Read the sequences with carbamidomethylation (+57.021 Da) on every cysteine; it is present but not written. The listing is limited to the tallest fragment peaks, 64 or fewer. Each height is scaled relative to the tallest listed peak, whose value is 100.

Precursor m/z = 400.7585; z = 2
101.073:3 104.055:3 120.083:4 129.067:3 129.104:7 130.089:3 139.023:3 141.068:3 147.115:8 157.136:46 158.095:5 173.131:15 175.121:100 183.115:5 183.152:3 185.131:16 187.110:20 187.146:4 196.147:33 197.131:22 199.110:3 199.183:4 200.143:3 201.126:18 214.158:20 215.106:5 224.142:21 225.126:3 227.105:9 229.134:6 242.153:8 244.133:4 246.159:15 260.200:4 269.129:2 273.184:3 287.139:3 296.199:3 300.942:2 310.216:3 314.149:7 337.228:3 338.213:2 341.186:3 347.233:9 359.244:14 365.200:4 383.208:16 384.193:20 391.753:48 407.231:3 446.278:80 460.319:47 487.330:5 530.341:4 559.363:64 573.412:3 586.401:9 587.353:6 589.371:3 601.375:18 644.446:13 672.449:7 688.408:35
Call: QLISIAR [99%]
PTMs: none
Formula: C35H65N11O10
Error: +13.5 ppm
Matched intensity: 58%
Cleavages seen: 6 of 6
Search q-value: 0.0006
Order taken from the database: none
What each peak is:
a1 101.073
IA-CO internal 157.136
y1-NH3 158.095
IS-CO internal 173.131
y1 175.121
IS-H2O internal 183.115
IA internal 185.131
IS internal 201.126
a2 214.158
b2-H2O 224.142
b2-NH3 225.126
y2-NH3 229.134
b2 242.153
y2 246.159
b3-H2O 337.228
b3-NH3 338.213
y3 359.244
parent-H2O^2 391.753
y4 446.278
y5 559.363
y6 672.449

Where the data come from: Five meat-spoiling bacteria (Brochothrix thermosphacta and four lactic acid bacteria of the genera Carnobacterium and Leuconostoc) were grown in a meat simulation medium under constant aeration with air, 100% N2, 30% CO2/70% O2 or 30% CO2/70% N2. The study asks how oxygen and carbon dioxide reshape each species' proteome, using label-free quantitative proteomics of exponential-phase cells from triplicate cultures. Conditions of this sample: material: bacterial cells; medium: meat simulation medium; time: exponential growth phase. Enzyme used for proteolysis: trypsin. Spectra were recorded on Q Exactive HF-X using HCD fragmentation.